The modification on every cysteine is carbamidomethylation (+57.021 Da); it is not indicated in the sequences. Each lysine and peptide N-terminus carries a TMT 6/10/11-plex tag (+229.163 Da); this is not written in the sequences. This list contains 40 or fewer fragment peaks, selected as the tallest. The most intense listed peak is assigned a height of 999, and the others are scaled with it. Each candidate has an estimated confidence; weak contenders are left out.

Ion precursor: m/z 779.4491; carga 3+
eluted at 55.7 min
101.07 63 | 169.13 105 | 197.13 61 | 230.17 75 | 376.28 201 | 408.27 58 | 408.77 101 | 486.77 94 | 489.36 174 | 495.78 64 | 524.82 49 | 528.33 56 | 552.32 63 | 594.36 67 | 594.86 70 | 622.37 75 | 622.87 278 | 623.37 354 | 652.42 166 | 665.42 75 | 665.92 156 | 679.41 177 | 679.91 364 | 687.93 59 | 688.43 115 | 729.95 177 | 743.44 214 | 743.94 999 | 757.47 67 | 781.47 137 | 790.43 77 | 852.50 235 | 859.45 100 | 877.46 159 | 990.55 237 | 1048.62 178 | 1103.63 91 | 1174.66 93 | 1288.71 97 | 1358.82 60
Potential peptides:
1. VQAFDSLLANPVAEYLK (very strong, 99%)
Mods: only the fixed ones
Formula: C103[13C]8H176N22[15N]2O30
Error: +2.6 ppm
Matched intensity: 36%
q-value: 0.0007
From protein: Adenylyl cyclase-associated protein 1 (Cap1, Q08163)
Species: Rattus norvegicus
Neutral mass: 2335.325 Da
Stretches of unproven order: V1-A3, F4-D5, P11-V12
Labelled peaks: 376.28 y1 +K | 489.36 y2 +L | 652.42 y3 +Y | 781.47 y4 +E | 852.50 y5 +A | 1048.62 y7 +PV | 524.82 y7++ | 528.33 b3 +VQA | 790.43 b5 +FD | 877.46 b6 +S | 990.55 b7 +L | 1103.63 b8 +L | 1174.66 b9 +A | 1288.71 b10 +N | 859.45 b6-H2O | 101.07 Q immonium | 230.17 tag ion

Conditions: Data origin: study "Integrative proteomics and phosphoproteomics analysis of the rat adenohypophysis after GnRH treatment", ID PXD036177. Species: Rattus norvegicus. The protease used was trypsin. Fragmentation was carried out by HCD, with Q Exactive HF as the instrument.